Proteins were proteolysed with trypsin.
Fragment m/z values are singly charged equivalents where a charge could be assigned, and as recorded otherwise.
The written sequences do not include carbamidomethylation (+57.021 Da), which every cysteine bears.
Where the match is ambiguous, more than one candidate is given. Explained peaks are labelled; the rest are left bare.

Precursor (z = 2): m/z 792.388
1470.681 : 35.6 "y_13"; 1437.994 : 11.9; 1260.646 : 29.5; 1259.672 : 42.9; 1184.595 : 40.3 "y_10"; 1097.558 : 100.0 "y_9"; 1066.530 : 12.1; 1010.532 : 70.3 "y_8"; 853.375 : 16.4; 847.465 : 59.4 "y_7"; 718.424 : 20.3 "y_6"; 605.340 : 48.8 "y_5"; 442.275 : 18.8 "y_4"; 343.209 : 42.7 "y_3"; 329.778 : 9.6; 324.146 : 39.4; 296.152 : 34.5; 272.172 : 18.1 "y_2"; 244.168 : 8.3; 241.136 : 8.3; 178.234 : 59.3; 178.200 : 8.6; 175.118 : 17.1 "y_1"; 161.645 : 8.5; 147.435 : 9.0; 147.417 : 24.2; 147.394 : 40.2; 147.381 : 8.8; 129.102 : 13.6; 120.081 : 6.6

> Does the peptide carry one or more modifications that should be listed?
Nope.

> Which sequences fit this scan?
IGDNSSYELYVAPR
Confidence in the match: 0.99